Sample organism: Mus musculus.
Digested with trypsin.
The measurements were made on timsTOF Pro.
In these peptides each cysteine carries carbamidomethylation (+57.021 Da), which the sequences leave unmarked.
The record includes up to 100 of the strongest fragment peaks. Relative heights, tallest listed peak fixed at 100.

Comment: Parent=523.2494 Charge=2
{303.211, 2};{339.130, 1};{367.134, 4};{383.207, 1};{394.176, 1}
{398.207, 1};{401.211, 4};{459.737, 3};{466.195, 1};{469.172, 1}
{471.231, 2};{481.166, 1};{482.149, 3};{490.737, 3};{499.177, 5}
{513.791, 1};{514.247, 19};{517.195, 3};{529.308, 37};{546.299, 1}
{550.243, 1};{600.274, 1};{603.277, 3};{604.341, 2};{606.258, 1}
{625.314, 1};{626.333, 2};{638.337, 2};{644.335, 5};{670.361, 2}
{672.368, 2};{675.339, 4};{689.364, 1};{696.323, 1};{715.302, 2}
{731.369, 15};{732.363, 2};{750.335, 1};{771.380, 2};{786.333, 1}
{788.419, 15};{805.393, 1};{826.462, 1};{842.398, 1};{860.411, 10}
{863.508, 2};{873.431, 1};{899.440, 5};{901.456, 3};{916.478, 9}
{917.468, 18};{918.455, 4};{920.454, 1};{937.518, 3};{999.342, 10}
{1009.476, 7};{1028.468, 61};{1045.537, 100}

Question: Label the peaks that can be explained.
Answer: {"303.211": "y2", "529.308": "y4", "644.335": "y5", "731.369": "y6", "860.411": "y7", "517.195": "b5", "626.333": "y5-H2O", "842.398": "y7-H2O", "499.177": "b5-H2O", "514.247": "prec-H2O++"}

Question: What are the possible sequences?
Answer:
#1 QGESDPERK (prob. 0.99)

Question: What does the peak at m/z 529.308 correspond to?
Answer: That peak, m/z 529.308, is y4: the last 4 residues (PERK), charge 1+.

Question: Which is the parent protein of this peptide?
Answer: Cullin-3 (Cul3, Q9JLV5), residues 681 to 689; number of other genes with the same peptide: 1.